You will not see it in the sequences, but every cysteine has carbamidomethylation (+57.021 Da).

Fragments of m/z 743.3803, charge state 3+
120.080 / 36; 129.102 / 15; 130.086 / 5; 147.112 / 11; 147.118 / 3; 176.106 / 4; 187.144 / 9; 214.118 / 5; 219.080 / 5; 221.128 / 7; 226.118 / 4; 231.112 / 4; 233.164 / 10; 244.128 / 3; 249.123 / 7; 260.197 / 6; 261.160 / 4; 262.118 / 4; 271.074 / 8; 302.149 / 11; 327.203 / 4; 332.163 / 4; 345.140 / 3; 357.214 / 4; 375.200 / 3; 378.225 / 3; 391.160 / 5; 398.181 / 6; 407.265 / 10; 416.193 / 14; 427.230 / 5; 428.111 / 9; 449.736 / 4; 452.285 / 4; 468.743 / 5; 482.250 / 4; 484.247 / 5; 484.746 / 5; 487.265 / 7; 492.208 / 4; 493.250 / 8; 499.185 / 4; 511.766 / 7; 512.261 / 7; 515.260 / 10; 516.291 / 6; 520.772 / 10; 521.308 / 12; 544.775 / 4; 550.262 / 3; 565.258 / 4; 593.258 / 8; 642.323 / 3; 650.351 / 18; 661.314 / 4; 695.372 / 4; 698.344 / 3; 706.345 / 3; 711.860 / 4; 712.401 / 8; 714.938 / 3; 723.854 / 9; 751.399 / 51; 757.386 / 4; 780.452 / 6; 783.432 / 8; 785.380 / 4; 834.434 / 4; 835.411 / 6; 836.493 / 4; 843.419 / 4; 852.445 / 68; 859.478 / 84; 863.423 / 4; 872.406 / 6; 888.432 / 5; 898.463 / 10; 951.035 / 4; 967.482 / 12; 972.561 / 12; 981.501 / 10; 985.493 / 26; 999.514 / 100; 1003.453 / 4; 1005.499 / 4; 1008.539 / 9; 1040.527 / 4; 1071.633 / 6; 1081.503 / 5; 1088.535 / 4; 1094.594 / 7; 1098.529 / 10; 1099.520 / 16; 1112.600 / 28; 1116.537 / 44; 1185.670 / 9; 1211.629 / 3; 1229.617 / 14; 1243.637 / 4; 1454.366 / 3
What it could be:
1. IDKLNQADSMIFTTENFLK | 99%
Mods: none | Formula: C99H158N24O32S | Calculated mass: 2227.1195 Da | Precursor error: -0.2 ppm | Intensity explained: 61% | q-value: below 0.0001 | Protein match: Chaperone protein DnaK (dnaK, A0A2G8I9B2) | Position in protein: 528-546 | Species: Prevotella intermedia | Order not shown by the fragments: I1-K3, L4-Q6
Peaks accounted for:
147.11	y1
260.20	y2
407.27	y3
521.31	y4
261.16	y4++
650.35	y5
751.40	y6
852.45	y7
999.51	y8
1112.60	y9
1243.64	y10
357.21	b3
712.40	b6
783.43	b7
898.46	b8
449.74	b8++
985.49	b9
493.25	b9++
1116.54	b10
1229.62	b11
129.10	y1-H2O
130.09	y1-NH3
834.43	y7-H2O
981.50	y8-H2O
1094.59	y9-H2O
452.29	b4-H2O
695.37	b6-NH3
967.48	b9-H2O
484.25	b9-H2O++
1098.53	b10-H2O
550.26	b10-NH3++
1088.54	a10
219.08	internal SM
221.13	internal FT-CO
231.11	internal FT-H2O
244.13	internal DK
249.12	internal FT
262.12	internal NF
332.16	internal SMI
345.14	internal TEN
375.20	internal NFL
391.16	internal ENF
427.23	internal LNQA
492.21	internal TENF
120.08	Imm-F
484.75	b9-H2O++ isotope

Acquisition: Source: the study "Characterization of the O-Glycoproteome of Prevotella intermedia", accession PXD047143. The sample originates from Prevotella intermedia ATCC 25611 = DSM 20706. The sample: strain: ATCC 25611. The peptides result from digestion with trypsin. MS/MS acquired on Orbitrap Fusion Lumos.